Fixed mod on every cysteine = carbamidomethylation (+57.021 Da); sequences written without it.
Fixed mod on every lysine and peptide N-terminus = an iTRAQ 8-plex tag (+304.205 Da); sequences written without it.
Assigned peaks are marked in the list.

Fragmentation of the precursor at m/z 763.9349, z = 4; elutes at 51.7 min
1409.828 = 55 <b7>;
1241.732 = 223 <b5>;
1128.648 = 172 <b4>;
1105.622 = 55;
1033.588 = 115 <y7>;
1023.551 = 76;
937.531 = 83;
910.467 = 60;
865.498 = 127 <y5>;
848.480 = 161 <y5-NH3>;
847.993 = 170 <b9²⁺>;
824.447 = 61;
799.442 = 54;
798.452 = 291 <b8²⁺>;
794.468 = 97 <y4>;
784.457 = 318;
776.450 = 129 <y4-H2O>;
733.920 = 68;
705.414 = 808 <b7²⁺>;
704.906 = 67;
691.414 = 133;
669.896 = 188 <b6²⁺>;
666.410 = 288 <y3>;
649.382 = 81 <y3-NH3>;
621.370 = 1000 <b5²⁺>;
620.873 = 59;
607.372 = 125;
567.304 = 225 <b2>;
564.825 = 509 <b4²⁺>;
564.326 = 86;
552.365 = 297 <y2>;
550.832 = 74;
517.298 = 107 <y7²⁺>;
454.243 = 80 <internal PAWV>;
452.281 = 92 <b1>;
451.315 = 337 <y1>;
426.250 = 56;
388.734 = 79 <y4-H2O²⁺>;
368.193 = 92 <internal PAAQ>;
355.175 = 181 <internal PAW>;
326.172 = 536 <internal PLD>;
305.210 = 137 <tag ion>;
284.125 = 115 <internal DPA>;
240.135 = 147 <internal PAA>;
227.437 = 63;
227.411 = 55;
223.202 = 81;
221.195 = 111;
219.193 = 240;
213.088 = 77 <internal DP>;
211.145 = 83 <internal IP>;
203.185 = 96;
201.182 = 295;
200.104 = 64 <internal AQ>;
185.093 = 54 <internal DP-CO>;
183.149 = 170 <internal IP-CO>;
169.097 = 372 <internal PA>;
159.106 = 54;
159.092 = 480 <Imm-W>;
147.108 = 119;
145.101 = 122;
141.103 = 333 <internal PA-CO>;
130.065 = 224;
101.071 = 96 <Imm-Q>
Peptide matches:
1. FDKEIPAWVPLDPAAQNTK [99%]
Mods: only the fixed ones
Chemical formula: C120[13C]21H222N33[15N]3O38
Theoretical neutral mass: 3051.7161 Da
Error: -1.8 ppm
Explained intensity: 75%
Cleavages seen: 14 of 18
Precursor neutral mass: 3051.710 Da

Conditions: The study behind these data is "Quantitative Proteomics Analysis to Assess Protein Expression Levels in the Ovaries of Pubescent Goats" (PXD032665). The material is from Capra hircus. Conditions of this sample: strain: Anhui white goat; material: ovary; itraq mix: prepubertal and pubertal ovaries. Peptides were generated by digestion with trypsin. Instrument used: Q Exactive HF.